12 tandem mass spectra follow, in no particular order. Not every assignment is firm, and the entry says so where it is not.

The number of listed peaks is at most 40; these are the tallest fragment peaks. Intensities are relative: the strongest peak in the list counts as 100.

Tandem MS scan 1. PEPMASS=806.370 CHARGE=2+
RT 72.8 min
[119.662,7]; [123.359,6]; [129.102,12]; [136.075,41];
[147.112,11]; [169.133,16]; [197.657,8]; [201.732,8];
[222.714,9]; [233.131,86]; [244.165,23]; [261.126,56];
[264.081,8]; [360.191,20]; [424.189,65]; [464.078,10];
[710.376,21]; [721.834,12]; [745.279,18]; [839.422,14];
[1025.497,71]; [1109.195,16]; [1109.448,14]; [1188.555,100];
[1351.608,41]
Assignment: M[+15.9949]LYYGEEHELSPK - secure, 99%
Formula: C72H106N16O24S
Fragment matches:
m/z 129.102: y1-H2O
m/z 136.075: imm. Y
m/z 147.112: y1
m/z 233.131: a2
m/z 244.165: y2
m/z 261.126: b2
m/z 360.191: b3-CH4SO
m/z 424.189: b3
m/z 710.376: y6
m/z 839.422: y7
m/z 1025.497: y9
m/z 1188.555: y10
m/z 1351.608: y11

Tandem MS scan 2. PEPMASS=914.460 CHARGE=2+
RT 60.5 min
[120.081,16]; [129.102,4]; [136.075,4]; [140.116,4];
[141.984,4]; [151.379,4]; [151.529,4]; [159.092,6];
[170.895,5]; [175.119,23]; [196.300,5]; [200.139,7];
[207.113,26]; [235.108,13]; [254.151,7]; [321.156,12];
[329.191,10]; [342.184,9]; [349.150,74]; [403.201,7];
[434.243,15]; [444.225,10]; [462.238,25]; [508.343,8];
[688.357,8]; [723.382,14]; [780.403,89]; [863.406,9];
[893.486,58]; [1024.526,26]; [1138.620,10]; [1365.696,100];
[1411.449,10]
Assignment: SFNLPMLMLGGGGYTIR via the M+1 peak - probable, 90%
Formula: C82H131N21O22S2
Fragment matches:
m/z 120.081: imm. F
m/z 136.075: imm. Y
m/z 175.119: y1
m/z 207.113: a2
m/z 235.108: b2
m/z 321.156: a3
m/z 342.184: internal LPM
m/z 349.150: b3
m/z 434.243: a4
m/z 444.225: b4-H2O
m/z 462.238: b4
m/z 723.382: y7
m/z 780.403: y8
m/z 893.486: y9
m/z 1024.526: y10
m/z 1365.696: y13

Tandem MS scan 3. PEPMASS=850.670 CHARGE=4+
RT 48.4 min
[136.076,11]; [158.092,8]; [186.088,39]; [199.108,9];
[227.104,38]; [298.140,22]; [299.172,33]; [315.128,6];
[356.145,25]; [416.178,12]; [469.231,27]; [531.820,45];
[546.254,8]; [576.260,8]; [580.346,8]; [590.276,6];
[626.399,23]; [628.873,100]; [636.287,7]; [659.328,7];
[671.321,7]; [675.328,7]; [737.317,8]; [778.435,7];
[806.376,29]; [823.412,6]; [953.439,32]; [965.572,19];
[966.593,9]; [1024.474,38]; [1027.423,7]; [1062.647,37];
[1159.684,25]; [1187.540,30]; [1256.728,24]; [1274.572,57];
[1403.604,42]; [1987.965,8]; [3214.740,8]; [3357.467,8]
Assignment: NAETPEATTQQETDTDLPEAPPPPLEPAVIAR via the M+1 peak - favoured, 70%; else NAETPEATTQ[+0.9840]QETDTDLPEAPPPPLEPAVIAR - outside chance, 15%
Deamidation and a 13C precursor both add about 1 Da.
Fragment matches for the first candidate:
m/z 158.092: a2
m/z 186.088: b2
m/z 199.108: internal TP
m/z 227.104: internal PE
m/z 298.140: internal PEA
m/z 315.128: b3
m/z 416.178: b4
m/z 531.820: y10++
m/z 580.346: y11++
m/z 626.399: y6
m/z 628.873: y12++
m/z 965.572: y9
m/z 1159.684: y11
m/z 1256.728: y12

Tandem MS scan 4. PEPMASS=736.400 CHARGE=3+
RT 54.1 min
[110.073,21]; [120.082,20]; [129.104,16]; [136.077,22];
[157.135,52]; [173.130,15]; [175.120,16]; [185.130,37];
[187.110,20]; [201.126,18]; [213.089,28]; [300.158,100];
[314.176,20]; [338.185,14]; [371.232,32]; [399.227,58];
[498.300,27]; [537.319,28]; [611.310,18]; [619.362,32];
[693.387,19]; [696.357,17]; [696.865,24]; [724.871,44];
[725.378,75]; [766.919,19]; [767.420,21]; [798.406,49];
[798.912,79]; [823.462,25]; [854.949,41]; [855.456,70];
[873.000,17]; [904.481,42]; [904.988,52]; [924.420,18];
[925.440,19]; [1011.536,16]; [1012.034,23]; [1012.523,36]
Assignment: ALDVVLFGPLTRPPHNWM[+15.9949]K - probable, 90%
Formula: C103H159N27O25S
Fragment matches:
m/z 110.073: imm. H
m/z 120.082: imm. F
m/z 129.104: y1-H2O
m/z 157.135: a2
m/z 185.130: b2
m/z 300.158: b3
m/z 371.232: a4
m/z 399.227: b4
m/z 498.300: b5
m/z 696.865: y11++
m/z 725.378: y12++
m/z 766.919: y13-CH4SO++
m/z 767.420: y13-CH4SO++ isotope
m/z 798.912: y13++
m/z 855.456: y14++
m/z 904.988: y15++
m/z 925.440: y7
m/z 1012.034: y17++

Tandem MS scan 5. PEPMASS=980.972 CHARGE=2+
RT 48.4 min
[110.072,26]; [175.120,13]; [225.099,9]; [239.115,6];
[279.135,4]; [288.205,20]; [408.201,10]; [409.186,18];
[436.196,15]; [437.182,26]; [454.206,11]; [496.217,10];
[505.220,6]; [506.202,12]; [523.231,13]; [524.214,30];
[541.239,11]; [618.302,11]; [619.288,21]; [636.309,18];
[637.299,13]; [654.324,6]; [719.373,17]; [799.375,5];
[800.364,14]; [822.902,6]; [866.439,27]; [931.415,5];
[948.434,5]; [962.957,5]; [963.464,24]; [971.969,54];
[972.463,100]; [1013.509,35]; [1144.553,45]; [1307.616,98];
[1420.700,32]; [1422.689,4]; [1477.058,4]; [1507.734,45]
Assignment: QSTHSIYMFFNTSELR - secure, 99%
Formula: C87H129N23O27S
Fragment matches:
m/z 110.072: imm. H
m/z 175.120: y1
m/z 225.099: internal HS
m/z 239.115: internal TH
m/z 288.205: y2
m/z 408.201: internal IYM
m/z 409.186: internal FFN
m/z 436.196: b4-H2O
m/z 437.182: b4-NH3
m/z 454.206: b4
m/z 523.231: b5-H2O
m/z 524.214: b5-NH3
m/z 541.239: b5
m/z 636.309: b6-H2O
m/z 637.299: b6-NH3
m/z 654.324: b6
m/z 719.373: y6
m/z 799.375: b7-H2O
m/z 800.364: b7-NH3
m/z 822.902: y13++
m/z 866.439: y7
m/z 948.434: b8
m/z 971.969: precursor-H2O++
m/z 972.463: precursor-NH3++
m/z 1013.509: y8
m/z 1144.553: y9
m/z 1307.616: y10
m/z 1420.700: y11
m/z 1507.734: y12

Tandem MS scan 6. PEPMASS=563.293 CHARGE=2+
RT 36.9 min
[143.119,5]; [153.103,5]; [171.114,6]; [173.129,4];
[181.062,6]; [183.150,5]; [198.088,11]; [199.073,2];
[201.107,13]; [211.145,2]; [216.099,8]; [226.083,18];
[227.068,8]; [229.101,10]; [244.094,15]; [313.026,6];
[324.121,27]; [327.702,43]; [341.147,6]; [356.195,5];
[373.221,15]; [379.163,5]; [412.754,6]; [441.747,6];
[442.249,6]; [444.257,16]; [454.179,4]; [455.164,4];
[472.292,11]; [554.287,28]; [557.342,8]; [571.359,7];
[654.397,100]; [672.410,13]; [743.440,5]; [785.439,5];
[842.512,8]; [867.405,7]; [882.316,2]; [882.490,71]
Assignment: QDPMPLAPTR - secure, 99%
Formula: C48H80N14O15S
Fragment matches:
m/z 183.150: internal PL-CO
m/z 201.107: internal PM-CO
m/z 211.145: internal PL
m/z 216.099: a2
m/z 226.083: b2-H2O
m/z 227.068: b2-NH3
m/z 229.101: internal PM
m/z 244.094: b2
m/z 324.121: b3-NH3
m/z 327.702: y6++
m/z 341.147: b3
m/z 356.195: y3-NH3
m/z 373.221: y3
m/z 441.747: y8++
m/z 442.249: y8++ isotope
m/z 444.257: y4
m/z 454.179: b4-H2O
m/z 455.164: b4-NH3
m/z 554.287: precursor-H2O++
m/z 557.342: y5
m/z 654.397: y6
m/z 785.439: y7
m/z 882.490: y8

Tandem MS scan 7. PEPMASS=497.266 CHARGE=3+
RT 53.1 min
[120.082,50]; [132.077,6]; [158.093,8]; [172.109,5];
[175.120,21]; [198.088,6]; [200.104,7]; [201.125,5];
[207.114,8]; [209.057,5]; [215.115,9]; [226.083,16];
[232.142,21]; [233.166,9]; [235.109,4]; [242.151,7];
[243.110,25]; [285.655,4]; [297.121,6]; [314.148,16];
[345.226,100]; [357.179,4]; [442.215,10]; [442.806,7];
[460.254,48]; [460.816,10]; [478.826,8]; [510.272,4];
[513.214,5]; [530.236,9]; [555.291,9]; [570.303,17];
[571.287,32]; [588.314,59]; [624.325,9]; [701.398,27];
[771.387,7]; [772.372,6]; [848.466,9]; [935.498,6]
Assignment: NQAQISFIQDIGR - secure, 99%
Formula: C64H104N20O21
Fragment matches:
m/z 120.082: imm. F
m/z 158.093: y1-NH3
m/z 172.109: internal QA-CO
m/z 175.120: y1
m/z 200.104: internal QA
m/z 201.125: internal IS
m/z 207.114: internal SF-CO
m/z 215.115: a2
m/z 226.083: b2-NH3
m/z 232.142: y2
m/z 235.109: internal SF
m/z 242.151: internal QI
m/z 243.110: b2
m/z 285.655: y5-H2O++
m/z 297.121: b3-NH3
m/z 314.148: b3
m/z 345.226: y3
m/z 357.179: internal IQD
m/z 460.254: y4
m/z 555.291: b5
m/z 570.303: y5-H2O
m/z 571.287: y5-NH3
m/z 588.314: y5
m/z 701.398: y6
m/z 771.387: b7-H2O
m/z 772.372: b7-NH3
m/z 848.466: y7
m/z 935.498: y8

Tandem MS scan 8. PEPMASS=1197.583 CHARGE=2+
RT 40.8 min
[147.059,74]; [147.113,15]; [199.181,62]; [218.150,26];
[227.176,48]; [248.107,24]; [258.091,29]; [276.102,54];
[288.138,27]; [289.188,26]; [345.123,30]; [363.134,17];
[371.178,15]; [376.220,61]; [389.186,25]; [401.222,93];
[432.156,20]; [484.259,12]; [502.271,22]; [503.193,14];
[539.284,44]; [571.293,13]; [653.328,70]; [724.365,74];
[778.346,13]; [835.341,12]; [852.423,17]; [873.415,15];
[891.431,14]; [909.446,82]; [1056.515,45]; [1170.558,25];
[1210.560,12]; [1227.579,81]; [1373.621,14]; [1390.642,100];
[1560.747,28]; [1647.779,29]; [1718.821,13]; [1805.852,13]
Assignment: [+43.0058]-IIMTSSASGIYGNFGQANYSAAK - secure, 99%
Formula: C104H160N28O35S
Fragment matches:
m/z 147.113: y1
m/z 218.150: y2
m/z 289.188: y3
m/z 376.220: y4
m/z 401.222: b3
m/z 484.259: b4-H2O
m/z 502.271: b4
m/z 539.284: y5
m/z 571.293: b5-H2O
m/z 653.328: y6
m/z 724.365: y7
m/z 852.423: y8
m/z 873.415: b9-H2O
m/z 891.431: b9
m/z 909.446: y9
m/z 1056.515: y10
m/z 1170.558: y11
m/z 1210.560: y12-NH3
m/z 1227.579: y12
m/z 1373.621: y13-NH3
m/z 1390.642: y13
m/z 1560.747: y15
m/z 1647.779: y16
m/z 1718.821: y17
m/z 1805.852: y18

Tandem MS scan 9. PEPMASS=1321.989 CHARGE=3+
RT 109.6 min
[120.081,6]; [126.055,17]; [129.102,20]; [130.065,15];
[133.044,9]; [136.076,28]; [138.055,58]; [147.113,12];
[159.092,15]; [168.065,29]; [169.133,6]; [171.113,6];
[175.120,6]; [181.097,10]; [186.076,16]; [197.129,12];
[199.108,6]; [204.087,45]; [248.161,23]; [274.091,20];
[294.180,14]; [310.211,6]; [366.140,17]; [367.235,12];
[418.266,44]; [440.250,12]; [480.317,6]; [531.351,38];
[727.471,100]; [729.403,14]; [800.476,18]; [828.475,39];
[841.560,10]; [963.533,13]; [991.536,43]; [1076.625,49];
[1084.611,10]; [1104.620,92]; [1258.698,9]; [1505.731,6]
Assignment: RVSWSLVYLPTIQSC[+57.0215]WNYGFSC[+57.0215]SSDELPVLGLTK via the M+1 peak - probable, 85%
Formula: C180H272N44O53S2
Fragment matches:
m/z 120.081: b2-NH3++
m/z 129.102: y1-H2O
m/z 133.044: imm. C(cam)
m/z 136.076: imm. Y
m/z 147.113: y1
m/z 159.092: imm. W
m/z 169.133: internal PV-CO
m/z 171.113: internal LG
m/z 181.097: internal PT-H2O
m/z 197.129: internal PV
m/z 199.108: internal PT
m/z 248.161: y2
m/z 310.211: internal LPV
m/z 367.235: internal PVLG
m/z 418.266: y4
m/z 440.250: internal PTIQ
m/z 480.317: internal PVLGL
m/z 531.351: y5
m/z 727.471: y7
m/z 729.403: b6
m/z 800.476: a7
m/z 828.475: b7
m/z 991.536: b8
m/z 1076.625: a9
m/z 1104.620: b9
m/z 1258.698: y12

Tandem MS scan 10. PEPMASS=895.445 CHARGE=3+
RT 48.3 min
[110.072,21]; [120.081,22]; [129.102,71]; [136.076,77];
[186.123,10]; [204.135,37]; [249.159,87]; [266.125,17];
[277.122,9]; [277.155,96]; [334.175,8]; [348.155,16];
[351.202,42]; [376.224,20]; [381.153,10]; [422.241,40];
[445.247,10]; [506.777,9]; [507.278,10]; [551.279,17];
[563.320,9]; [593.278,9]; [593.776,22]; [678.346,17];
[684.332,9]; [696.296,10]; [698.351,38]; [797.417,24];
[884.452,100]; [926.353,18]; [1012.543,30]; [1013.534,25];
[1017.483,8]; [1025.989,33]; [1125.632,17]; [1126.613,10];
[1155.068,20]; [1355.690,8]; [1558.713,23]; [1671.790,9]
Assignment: IYVASVHQDLSDDDIKSVFEAFGK via the M+1 peak - probable, 90%
Formula: C121H183N29O40
Fragment matches:
m/z 110.072: imm. H
m/z 120.081: imm. F
m/z 129.102: y1-H2O
m/z 136.076: imm. Y
m/z 186.123: y2-H2O
m/z 204.135: y2
m/z 249.159: a2
m/z 266.125: internal HQ
m/z 277.155: b2
m/z 334.175: y3-NH3
m/z 348.155: internal FEA
m/z 351.202: y3
m/z 376.224: b3
m/z 381.153: internal HQD
m/z 422.241: y4
m/z 506.777: y9++
m/z 507.278: y9++ isotope
m/z 551.279: y5
m/z 563.320: y10++
m/z 678.346: y12++
m/z 698.351: y6
m/z 797.417: y7
m/z 884.452: y8
m/z 1012.543: y9
m/z 1017.483: y18-NH3++
m/z 1025.989: y18++
m/z 1125.632: y10
m/z 1355.690: y12
m/z 1558.713: b14
m/z 1671.790: b15

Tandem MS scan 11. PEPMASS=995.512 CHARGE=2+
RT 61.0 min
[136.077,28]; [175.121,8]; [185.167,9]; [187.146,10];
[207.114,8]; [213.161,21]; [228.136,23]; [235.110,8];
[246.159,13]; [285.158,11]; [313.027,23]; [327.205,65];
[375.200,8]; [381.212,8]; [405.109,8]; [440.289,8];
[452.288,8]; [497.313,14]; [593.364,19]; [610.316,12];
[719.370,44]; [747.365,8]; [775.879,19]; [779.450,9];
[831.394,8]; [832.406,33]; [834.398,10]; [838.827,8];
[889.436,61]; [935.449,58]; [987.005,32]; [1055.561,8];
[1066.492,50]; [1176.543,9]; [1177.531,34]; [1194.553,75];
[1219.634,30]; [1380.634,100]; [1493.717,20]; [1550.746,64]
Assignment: VLNLGLWQMTDSEKEAR - secure, 99%
Formula: C86H140N24O28S
Fragment matches:
m/z 175.121: y1
m/z 185.167: a2
m/z 213.161: b2
m/z 228.136: internal LN
m/z 246.159: y2
m/z 285.158: internal NLG
m/z 327.205: b3
m/z 375.200: y3
m/z 440.289: b4
m/z 497.313: b5
m/z 593.364: b6-NH3
m/z 719.370: y6
m/z 747.365: y12++
m/z 775.879: y13++
m/z 779.450: b7-NH3
m/z 832.406: y14++
m/z 834.398: y7
m/z 889.436: y15++
m/z 935.449: y8
m/z 987.005: precursor-NH3++
m/z 1055.561: b9
m/z 1066.492: y9
m/z 1176.543: y10-H2O
m/z 1177.531: y10-NH3
m/z 1194.553: y10
m/z 1380.634: y11
m/z 1493.717: y12
m/z 1550.746: y13

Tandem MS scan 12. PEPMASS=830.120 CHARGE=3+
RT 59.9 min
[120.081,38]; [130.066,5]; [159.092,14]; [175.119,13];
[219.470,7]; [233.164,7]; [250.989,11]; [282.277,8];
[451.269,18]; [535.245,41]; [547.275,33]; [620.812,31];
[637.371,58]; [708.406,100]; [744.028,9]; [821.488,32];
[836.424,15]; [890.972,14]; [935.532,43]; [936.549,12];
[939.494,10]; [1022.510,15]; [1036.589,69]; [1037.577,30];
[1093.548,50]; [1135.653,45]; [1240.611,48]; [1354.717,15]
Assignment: LTNHQELWAFIVTNLASVYIR - secure, 99%
Formula: C116H178N30O31
Fragment matches:
m/z 120.081: imm. F
m/z 159.092: imm. W
m/z 175.119: y1
m/z 451.269: y3
m/z 547.275: b9++
m/z 620.812: b10++
m/z 637.371: y5
m/z 708.406: y6
m/z 821.488: y7
m/z 836.424: b7
m/z 890.972: b15++
m/z 935.532: y8
m/z 1022.510: b8
m/z 1036.589: y9
m/z 1093.548: b9
m/z 1135.653: y10
m/z 1240.611: b10

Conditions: Species: Homo sapiens. Cleavage enzyme: trypsin. Fragmentation technique: HCD.